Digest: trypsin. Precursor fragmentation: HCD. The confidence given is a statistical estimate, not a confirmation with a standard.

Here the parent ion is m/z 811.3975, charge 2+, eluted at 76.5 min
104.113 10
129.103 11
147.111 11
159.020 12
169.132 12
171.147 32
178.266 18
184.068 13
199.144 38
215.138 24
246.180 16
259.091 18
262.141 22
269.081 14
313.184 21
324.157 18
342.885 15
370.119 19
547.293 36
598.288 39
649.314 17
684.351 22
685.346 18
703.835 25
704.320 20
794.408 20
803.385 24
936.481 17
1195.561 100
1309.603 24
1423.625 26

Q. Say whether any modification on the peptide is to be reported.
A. Nope.

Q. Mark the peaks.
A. 147.111: y1, 262.141: y2, 547.293: y4, 684.351: y5, 1195.561: y9, 598.288: y9(2+), 1309.603: y10, 1423.625: y11, 199.144: b2, 313.184: b3, 129.103: y1-H2O, 171.147: a2

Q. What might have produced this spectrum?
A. VVNNPNNWHWVDK
Confidence: near certain, 99%

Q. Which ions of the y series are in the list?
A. y1, y2, y4, y5, y9, y10 and y11.

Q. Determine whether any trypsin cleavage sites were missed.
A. No missed cleavages.

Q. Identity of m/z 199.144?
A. Ion: b2. m/z: 199.144. Corresponds to the first 2 residues (VV), charge 1+.